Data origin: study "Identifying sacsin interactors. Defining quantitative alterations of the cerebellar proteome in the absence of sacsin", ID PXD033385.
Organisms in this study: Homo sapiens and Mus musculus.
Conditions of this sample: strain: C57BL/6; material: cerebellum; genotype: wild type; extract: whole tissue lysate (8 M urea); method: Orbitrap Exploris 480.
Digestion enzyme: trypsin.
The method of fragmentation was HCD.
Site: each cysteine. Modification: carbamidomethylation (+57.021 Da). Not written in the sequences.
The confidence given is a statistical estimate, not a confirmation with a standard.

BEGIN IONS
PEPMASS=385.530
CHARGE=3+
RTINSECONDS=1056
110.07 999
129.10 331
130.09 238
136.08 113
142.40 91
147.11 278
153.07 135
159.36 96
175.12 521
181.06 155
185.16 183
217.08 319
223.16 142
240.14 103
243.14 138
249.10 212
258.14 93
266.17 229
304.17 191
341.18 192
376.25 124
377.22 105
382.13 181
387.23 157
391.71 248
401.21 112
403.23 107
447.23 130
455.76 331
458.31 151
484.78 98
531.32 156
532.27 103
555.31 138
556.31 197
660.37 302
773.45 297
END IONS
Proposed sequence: DEHLELRDK (99%)
Cleavages seen: 6 of 8
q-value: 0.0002
Order taken from the database: D1-E2, L6-R7
Explained peaks: 110.07 imm(H) | 129.10 y1-H2O | 130.09 y1-NH3 | 147.11 y1 | 217.08 a2 | 266.17 y4++ | 304.17 y7+++ | 382.13 b3 | 387.23 y6++ | 401.21 y3-NH3 | 447.23 b7++ | 455.76 y7++ | 531.32 y4 | 660.37 y5 | 773.45 y6